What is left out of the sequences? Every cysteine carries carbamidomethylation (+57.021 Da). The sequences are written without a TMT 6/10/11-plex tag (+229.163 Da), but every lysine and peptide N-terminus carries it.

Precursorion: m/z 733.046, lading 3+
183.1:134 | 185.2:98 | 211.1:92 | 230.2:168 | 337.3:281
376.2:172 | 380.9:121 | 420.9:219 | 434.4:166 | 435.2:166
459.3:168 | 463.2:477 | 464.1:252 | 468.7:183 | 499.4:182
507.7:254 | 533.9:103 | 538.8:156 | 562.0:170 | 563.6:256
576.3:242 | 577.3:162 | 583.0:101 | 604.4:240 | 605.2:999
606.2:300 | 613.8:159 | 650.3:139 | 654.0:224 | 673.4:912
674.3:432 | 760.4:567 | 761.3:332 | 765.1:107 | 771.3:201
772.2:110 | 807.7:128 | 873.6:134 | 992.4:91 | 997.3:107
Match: DM[+15.9949]LPS[+79.9663]PEQTLSPLSK (firm)
Molecular formula: C87[13C]8H160N19[15N]2O33PS
Theoretical neutral mass: 2196.1155 Da
Share of listed intensity explained: 63%
Protein match: Cordon-bleu protein-like 1 (COBLL1, Q53SF7)
Location: 907-921
Protein's organism: Homo sapiens
Measured neutral mass: 2196.116 Da
Peak identities: 337.3 (y4^2+); 376.2 (y1); 380.9 (y5^2+); 463.2 (y2); 499.4 (b7-H3PO4^2+); 576.3 (y3); 605.2 (b3); 606.2 (b3 13C); 613.8 (b9-H3PO4^2+); 654.0 (b9-H2O^2+); 673.4 (y4); 674.3 (y4 13C); 760.4 (y5); 761.3 (y5 13C); 771.3 (b5-H3PO4); 772.2 (b5-H3PO4 13C); 873.6 (y6); 997.3 (b7-H3PO4)

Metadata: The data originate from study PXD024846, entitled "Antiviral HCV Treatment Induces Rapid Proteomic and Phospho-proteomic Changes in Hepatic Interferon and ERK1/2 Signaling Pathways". The analysed material came from Homo sapiens. Conditions of this sample: material: liver biopsy; clinical group: chronic hepatitis C virus infection; treatment: before and after direct-acting antiviral therapy mixed in TMT plex. Instrument | Orbitrap Fusion. Fragment m/z values are accurate only to about 0.5.